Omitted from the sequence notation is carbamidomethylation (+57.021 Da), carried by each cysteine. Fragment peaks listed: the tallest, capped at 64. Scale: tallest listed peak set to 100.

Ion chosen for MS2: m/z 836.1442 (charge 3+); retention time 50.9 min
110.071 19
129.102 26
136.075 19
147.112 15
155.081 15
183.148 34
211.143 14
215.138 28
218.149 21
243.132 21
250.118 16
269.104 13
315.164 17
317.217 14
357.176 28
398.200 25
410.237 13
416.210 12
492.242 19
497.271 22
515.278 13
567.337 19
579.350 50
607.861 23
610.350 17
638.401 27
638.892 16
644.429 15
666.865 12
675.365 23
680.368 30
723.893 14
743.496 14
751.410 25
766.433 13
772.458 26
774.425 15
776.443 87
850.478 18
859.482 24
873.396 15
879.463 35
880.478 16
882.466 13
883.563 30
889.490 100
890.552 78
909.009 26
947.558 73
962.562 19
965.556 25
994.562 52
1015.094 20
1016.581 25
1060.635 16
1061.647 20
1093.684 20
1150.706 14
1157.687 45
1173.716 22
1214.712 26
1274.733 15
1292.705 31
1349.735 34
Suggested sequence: GVTLGHKVLVCGAGPIGM[+15.9949]VTLLVAK
Chance of being right: 90%
Modified residues: oxidation on M18
Molecular formula: C112H196N30O30S2
Mass error: -2.7 ppm
Species: Homo sapiens
Order taken from the database: G1-A13, G17-M18, T20-L22
Fragment annotation:
- 110.071: Imm-H
- 129.102: a2
- 147.112: y1
- 218.149: y2
- 317.217: y3
- 410.237: b5-H2O
- 579.350: y11(2+)
- 607.861: y12(2+)
- 644.429: y6
- 666.865: b14-NH3(2+)
- 675.365: b14(2+)
- 723.893: b15(2+)
- 743.496: y7
- 882.466: b18(2+)
- 883.563: y9-CH4SO
- 947.558: y9
- 962.562: y19-H2O(2+)
- 1060.635: y10
- 1061.647: y10 M+1
- 1157.687: y11
- 1214.712: y12
- 1292.705: b13
- 1349.735: b14

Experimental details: The biological material was derived from Homo sapiens. Tandem mass spectra were obtained by HCD.